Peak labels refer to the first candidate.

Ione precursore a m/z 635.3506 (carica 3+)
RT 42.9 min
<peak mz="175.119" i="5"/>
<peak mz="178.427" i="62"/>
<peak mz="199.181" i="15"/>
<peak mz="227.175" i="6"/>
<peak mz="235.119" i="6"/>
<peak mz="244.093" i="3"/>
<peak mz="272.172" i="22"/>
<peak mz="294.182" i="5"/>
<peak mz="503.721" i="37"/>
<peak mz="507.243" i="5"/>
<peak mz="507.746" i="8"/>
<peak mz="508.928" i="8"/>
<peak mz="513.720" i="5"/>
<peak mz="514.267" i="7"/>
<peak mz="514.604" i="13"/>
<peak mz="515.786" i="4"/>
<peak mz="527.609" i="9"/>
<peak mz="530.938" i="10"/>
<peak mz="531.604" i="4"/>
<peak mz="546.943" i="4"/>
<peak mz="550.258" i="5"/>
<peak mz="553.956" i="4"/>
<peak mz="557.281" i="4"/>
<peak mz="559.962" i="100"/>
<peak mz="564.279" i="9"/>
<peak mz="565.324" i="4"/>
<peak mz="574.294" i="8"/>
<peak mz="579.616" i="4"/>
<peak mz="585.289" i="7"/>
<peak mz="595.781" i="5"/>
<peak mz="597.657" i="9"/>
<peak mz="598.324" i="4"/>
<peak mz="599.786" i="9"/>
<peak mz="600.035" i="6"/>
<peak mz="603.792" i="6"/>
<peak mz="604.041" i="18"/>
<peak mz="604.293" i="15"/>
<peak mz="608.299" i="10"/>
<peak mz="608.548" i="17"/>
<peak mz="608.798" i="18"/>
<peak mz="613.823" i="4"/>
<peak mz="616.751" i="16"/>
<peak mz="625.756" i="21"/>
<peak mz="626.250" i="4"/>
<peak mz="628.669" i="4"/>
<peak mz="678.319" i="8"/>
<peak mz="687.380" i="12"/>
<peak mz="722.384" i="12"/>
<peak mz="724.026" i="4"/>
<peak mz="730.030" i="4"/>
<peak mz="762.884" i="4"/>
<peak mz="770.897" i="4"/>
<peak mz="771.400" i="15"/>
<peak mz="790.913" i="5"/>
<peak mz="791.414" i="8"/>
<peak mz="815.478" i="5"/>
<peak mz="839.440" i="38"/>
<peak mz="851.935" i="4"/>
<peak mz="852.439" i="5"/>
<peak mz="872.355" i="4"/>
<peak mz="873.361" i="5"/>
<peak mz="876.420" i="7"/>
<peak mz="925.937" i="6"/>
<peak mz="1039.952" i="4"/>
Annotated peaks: y15^3+ at 559.96, y15^2+ at 839.44, a2 at 199.18, y13^2+ at 722.38, y6 at 687.38, y16^3+ at 597.66, y14^3+ at 527.61, y5 at 574.29, y14^2+ iso1 at 791.41, b2 at 227.18, y1 at 175.12, y14^2+ at 790.91, y7 at 815.48, y10^2+ at 565.32, y9^2+ at 515.79
Peptide: LLPHANEVSQKIGDNLR, 0.99
PTMs: none; Elemental formula: C82H138N26O26; Error: +1.3 ppm; Share of listed intensity explained: 34%; Backbone bonds with an ion: 10 of 16; Protein match: Apolipoprotein A-IV (APOA4, P06727); Organism: Homo sapiens; Measured neutral mass: 1903.030 Da

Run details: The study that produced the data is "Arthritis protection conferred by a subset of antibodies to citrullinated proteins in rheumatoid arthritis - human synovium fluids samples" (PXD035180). Source species: Homo sapiens. Sample details: material: synovial fluid, immunoprecipitated; clinical group: rheumatoid arthritis. Protease used: trypsin. Data were collected with HCD fragmentation on Orbitrap Fusion Lumos.